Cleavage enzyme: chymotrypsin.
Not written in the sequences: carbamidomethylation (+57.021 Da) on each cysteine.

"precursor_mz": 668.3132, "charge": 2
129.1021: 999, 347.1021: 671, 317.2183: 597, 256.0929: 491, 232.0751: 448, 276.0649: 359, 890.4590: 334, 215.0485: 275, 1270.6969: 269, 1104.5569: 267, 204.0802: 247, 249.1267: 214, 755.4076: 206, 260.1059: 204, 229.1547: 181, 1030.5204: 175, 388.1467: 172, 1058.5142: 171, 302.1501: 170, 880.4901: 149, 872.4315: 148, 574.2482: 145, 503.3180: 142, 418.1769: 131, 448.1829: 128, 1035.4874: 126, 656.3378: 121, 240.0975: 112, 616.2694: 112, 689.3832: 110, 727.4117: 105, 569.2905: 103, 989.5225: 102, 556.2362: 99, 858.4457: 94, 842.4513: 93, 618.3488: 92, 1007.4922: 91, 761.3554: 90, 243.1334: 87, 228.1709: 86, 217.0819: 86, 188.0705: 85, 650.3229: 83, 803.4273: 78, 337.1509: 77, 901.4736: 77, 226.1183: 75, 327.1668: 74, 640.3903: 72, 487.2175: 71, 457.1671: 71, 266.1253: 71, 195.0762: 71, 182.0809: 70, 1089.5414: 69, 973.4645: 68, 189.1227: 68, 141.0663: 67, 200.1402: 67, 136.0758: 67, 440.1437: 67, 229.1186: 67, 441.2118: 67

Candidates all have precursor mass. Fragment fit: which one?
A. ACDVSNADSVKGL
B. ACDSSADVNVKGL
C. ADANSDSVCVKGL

It is A, ACDVSNADSVKGL.

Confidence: secure, 99%
Ions assigned: {"b3": 347.1021, "y3": 317.2183, "b2": 232.0751, "y9": 890.4590, "y11": 1104.5569, "a2": 204.0802, "int. SNAD": 388.1467, "y5": 503.3180, "y7": 689.3832, "y10": 989.5225, "y6": 618.3488, "y8": 803.4273, "y2": 189.1227}